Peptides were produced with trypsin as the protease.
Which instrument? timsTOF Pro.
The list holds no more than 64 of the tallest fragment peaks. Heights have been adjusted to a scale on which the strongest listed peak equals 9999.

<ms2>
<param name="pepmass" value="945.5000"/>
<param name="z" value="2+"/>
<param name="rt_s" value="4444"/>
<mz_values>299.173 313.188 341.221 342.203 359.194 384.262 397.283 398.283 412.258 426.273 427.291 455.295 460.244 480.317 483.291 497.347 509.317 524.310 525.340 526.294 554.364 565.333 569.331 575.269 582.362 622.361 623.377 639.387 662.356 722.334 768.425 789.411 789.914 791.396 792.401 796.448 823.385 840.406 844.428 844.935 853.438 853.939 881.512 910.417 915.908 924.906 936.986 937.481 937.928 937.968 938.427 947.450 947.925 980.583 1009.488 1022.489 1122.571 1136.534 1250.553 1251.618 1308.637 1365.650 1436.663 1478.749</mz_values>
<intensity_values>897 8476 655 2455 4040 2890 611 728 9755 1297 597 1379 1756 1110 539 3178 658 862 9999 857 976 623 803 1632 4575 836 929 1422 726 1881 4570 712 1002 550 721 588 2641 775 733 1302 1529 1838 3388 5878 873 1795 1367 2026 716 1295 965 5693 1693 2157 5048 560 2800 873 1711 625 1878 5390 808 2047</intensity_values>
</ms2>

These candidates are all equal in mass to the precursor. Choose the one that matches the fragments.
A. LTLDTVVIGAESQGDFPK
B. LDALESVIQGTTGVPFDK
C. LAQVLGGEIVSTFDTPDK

LAQVLGGEIVSTFDTPDK, candidate C. Matches among the b and y ions: 0 for A, 1 for B and 22 for C.

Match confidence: very strong, 99%
Explained peaks: 299.173 int AQV, 313.188 b3, 341.221 int QVL, 342.203 int EIV, 359.194 y3, 384.262 a4, 412.258 b4, 460.244 y4, 497.347 a5, 525.340 b5, 554.364 a6, 565.333 b6-NH3, 575.269 y5, 582.362 b6, 622.361 b7-NH3, 639.387 b7, 722.334 y6, 768.425 b8, 789.411 y15++, 789.914 y15++ isotope, 823.385 y7, 844.428 y16-H2O++, 844.935 y16-NH3++, 853.438 y16++, 853.939 y16++ isotope, 881.512 b9, 910.417 y8, 936.986 parent-NH3++, 937.481 parent-NH3++ isotope, 980.583 b10, 1009.488 y9, 1122.571 y10, 1251.618 y11, 1308.637 y12, 1365.650 y13, 1478.749 y14